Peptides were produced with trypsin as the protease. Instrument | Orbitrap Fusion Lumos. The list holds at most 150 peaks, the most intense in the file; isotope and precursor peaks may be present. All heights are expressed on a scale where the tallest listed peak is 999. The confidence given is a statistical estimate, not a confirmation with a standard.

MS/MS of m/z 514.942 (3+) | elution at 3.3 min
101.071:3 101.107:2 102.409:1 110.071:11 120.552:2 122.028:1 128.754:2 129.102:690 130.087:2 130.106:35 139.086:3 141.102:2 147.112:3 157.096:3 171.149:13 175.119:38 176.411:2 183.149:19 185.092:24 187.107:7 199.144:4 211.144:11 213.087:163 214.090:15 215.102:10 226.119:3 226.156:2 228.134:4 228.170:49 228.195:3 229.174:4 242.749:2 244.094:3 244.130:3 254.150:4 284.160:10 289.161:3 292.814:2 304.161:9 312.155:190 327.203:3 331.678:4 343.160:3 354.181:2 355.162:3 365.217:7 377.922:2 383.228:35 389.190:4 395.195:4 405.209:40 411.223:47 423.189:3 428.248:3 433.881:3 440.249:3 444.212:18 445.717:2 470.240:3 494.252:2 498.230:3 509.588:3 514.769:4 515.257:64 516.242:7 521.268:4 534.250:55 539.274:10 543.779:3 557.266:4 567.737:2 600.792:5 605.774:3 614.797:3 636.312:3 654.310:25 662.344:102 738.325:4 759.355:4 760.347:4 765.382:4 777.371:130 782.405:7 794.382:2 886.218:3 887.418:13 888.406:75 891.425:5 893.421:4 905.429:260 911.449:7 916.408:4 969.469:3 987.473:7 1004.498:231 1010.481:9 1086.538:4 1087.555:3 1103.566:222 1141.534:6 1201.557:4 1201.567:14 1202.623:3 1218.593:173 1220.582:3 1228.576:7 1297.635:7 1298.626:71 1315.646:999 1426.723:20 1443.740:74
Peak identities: Imm-Q 101.071, Imm-K 101.107, internal VV-28 171.149, y1 175.119, internal PD-28 185.092, internal DV-28 187.107, internal VV 199.144, b2-17 211.144, internal PD 213.087, internal PD iso1 214.090, internal DV 215.102, internal KP 226.156, internal VQ 228.134, b2 228.170, b2 iso1 229.174, internal QD 244.094, internal DK 244.130, y2 304.161, internal PDV 312.155, internal VVQ 327.203, y5^2 331.678, internal VQD 343.160, y6^2 389.190, y3 405.209, internal PDVV 411.223, b4 440.249, y7-18^2 444.212, y4-18 516.242, y4 534.250, y9-17^2 543.779, y10-18^2 600.792, internal PDVVQD 654.310, y5 662.344, y6-18 759.355, y6-17 760.347, y6 777.371, y7-18 887.418, y7-17 888.406, y7 905.429, y8-17 987.473, y8 1004.498, y9-17 1086.538, y9 1103.566, y10-17 1201.567, y10 1218.593, y11-18 1297.635, y11-17 1298.626, y11 1315.646, y12-17 1426.723, y12 1443.740
Putative peptide: VKPDVVQDKETER (99%)
Modifications: none
Molecular formula: C65H111N19O24
Explained intensity: 75%
Bonds covered: 12 of 12
Observed mass: 1541.804 Da